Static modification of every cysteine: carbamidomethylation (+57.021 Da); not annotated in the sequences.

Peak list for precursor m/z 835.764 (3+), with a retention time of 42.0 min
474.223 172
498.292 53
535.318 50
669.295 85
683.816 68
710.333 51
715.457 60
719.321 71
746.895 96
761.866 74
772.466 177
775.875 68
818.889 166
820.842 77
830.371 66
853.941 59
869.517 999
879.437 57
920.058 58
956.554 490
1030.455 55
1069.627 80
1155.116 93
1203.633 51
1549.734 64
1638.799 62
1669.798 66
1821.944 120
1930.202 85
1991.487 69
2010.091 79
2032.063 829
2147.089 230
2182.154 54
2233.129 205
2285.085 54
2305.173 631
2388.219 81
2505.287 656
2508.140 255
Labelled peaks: 715.457 y7 | 772.466 y8 | 869.517 y9 | 956.554 y10 | 1069.627 y11 | 535.318 y11^2 | 746.895 y16^2 | 853.941 y18^2 | 1821.944 y19 | 2032.063 y21 | 2147.089 y22 | 2305.173 y24 | 1203.633 y25^2 | 474.223 b5 | 1549.734 b16 | 2388.219 y25-H2O | 2505.287 p
Likeliest peptide: VTASDPLDTLGSEGALSPGGVASLLR + a sodium ion in place of a proton (+21.982 Da) (site open)
Chance of being right: 0.40
Measured neutral mass: 2504.270 Da

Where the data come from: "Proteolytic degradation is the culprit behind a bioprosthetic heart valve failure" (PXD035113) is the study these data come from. The material is from Homo sapiens. Digestion enzyme: trypsin. Instrument for these spectra: maXis.